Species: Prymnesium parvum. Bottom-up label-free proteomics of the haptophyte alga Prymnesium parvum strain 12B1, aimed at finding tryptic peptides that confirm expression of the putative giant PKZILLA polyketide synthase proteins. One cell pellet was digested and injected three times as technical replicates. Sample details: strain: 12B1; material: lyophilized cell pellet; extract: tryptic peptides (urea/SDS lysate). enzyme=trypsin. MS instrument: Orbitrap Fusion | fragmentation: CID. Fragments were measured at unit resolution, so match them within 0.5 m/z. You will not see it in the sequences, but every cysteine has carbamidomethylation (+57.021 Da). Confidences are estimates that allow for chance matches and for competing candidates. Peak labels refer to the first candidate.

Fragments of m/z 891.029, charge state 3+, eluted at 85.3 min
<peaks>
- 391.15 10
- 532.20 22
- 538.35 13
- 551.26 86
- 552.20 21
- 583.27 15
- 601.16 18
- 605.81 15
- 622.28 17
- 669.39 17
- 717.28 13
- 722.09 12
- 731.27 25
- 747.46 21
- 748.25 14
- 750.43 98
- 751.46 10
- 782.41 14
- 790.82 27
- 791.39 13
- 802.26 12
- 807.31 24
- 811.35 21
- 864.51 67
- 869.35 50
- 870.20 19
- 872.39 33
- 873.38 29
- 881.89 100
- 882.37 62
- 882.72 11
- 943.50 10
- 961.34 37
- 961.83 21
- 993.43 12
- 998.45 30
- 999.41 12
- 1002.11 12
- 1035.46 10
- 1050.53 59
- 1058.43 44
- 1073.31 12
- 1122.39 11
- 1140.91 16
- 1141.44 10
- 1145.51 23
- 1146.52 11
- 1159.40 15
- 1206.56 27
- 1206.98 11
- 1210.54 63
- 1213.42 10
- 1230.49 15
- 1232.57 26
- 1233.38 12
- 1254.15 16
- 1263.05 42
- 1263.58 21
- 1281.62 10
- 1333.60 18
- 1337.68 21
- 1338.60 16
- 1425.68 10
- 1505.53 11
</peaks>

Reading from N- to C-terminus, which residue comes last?
It is lysine (K).

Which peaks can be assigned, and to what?
750.43 y6, 864.51 y7, 1210.54 y10, 1050.53 y9, 1058.43 b9, 1263.05 b23(2+), 961.34 b18(2+), 872.39 b8, 1206.56 b22(2+), 731.27 b14(2+), 807.31 y15(2+), 811.35 b15(2+), 1333.60 b12, 1254.15 b23-18(2+), 1140.91 b21(2+), 605.81 y10(2+), 1159.40 b10 or y21(2+), 538.35 y4, 993.43 y8, 1425.68 y13, 751.46 y6 13C, 1281.62 y11, 391.15 y3

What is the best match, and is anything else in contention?
DTHESCAAWTSSGACGENPDFMLK - 0.99

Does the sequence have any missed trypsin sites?
No missed sites.